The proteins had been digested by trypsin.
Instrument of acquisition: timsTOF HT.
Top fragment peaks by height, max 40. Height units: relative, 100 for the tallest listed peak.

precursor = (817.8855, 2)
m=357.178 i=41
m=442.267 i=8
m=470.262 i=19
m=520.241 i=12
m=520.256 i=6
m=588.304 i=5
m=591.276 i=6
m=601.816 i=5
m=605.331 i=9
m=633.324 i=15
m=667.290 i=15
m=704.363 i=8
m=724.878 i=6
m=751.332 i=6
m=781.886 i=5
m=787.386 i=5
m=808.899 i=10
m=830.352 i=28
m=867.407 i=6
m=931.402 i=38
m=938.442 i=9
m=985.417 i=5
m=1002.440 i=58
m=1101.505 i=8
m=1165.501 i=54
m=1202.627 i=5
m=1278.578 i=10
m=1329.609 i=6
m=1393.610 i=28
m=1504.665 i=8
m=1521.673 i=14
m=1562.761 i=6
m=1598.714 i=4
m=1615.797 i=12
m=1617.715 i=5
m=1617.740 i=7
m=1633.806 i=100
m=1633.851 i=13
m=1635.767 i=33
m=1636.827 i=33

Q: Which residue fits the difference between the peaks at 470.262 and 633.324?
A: A residue mass of 163.063, that of tyrosine (Y), matches the observed gap of 163.062.

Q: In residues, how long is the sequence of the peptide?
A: Number of residues: 13.

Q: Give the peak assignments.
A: 357.178 (b3); 442.267 (a4); 470.262 (b4); 520.241 (int QDLY); 520.256 (y4); 605.331 (a5); 633.324 (b5); 667.290 (y5); 704.363 (b6); 830.352 (y6); 867.407 (y7-CH4SO); 931.402 (y7); 938.442 (y8-CH4SO); 985.417 (y8-NH3); 1002.440 (y8); 1101.505 (y9-CH4SO); 1165.501 (y9); 1278.578 (y10); 1329.609 (y11-CH4SO); 1393.610 (y11); 1521.673 (y12)

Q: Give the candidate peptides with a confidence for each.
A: IQDLYATYM[Oxidation]NMQK [0.90]; IQDLYATYMNM[Oxidation]QK [0.05]
Too few site-determining ions to place the modification firmly.

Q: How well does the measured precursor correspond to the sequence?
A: The calculated value is m/z 817.8813, and the resulting error is +5.2 ppm.

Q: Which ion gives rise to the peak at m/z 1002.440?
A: m/z 1002.440 is due to y8, that is, the last 8 residues (ATYMNMQK), charge 1+.